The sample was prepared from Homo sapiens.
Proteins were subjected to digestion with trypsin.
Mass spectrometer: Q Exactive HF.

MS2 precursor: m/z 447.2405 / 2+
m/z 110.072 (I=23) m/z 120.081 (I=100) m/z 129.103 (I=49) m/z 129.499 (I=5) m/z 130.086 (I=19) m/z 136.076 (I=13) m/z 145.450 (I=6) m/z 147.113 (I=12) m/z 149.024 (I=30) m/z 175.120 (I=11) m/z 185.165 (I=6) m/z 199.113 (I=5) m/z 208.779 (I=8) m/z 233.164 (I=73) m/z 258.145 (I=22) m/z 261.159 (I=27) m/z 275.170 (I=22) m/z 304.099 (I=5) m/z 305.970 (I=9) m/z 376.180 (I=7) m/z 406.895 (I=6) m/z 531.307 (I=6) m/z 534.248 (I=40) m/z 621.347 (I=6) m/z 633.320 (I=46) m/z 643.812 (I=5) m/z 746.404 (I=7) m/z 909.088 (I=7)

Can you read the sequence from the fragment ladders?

With a charge of 2+, the precursor at m/z 447.2405 amounts to 892.466 Da as a neutral molecule.

Start at 19.018 (water plus a proton) and follow the y series from the C-terminus:
y1 147.113: +128.095 = K
y2 275.170: +128.057 = Q
y? 534.248: +259.078 = a stretch of undetermined residues
y? 633.320: +99.072 = V
y? 746.404: +113.084 = L/I
From the last y ion to the intact peptide (MH+): 147.07 = F

Reading, N- to C-terminus: FLV(259.078 Da)QK (unresolved stretches are given as masses). L stands for leucine or isoleucine, which have the same mass.

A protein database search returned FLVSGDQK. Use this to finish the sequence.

SGD weighs 259.080, for the gap of 259.078.
Total: 892.465 Da calculated, 892.466 Da from the precursor.

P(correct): 0.99
Interpreted peaks: {"immonium F": 120.081, "y1-H2O": 129.103, "y1-NH3": 130.086, "y1": 147.113, "a2": 233.164, "y2-NH3": 258.145, "b2": 261.159, "y2": 275.170, "y5": 534.248, "y6": 633.320, "y7": 746.404}